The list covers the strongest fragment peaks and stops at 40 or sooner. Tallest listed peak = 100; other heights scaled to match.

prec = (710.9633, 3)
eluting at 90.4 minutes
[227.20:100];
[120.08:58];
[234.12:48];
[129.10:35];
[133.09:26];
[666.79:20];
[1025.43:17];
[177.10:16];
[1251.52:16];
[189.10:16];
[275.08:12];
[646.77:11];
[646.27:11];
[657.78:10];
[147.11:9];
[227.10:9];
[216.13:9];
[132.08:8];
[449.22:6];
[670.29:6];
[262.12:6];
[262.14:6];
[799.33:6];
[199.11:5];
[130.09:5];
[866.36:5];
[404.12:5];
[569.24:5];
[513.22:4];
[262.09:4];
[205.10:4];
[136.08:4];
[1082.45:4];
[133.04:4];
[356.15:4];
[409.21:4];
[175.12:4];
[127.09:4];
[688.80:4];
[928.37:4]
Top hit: (+57.02)-GFNC(+57.02)ESKPEPEETC(+57.02)FDK
Confidence: 0.55
Runners-up: GFNC(+57.02)E(+57.02)SKPEPEETC(+57.02)FDK (confidence 0.10)
The fragments leave the site open.
Ions assigned, taking the likeliest candidate: 147.11 -> y1 | 262.14 -> y2 | 409.21 -> y3 | 569.24 -> y4 | 670.29 -> y5 | 799.33 -> y6 | 928.37 -> y7 | 1025.43 -> y8 | 513.22 -> y8 2+ | 1251.52 -> y10 | 262.12 -> b2 | 129.10 -> y1-H2O | 130.09 -> y1-NH3 | 234.12 -> a2 | 216.13 -> internal-SK | 227.10 -> internal-PE | 262.09 -> internal-TC(+57.02) | 275.08 -> internal-NC(+57.02) | 356.15 -> internal-EPE | 404.12 -> internal-NC(+57.02)E | 120.08 -> imm(F) | 133.04 -> imm(C(cam))

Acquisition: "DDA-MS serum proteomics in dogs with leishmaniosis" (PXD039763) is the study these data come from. Taxonomy: Canis lupus familiaris. Experimental condition: material: serum; extract: SCX elution 100 mM NH4HCO3. enzyme=trypsin. For these measurements the instrument was Q Exactive.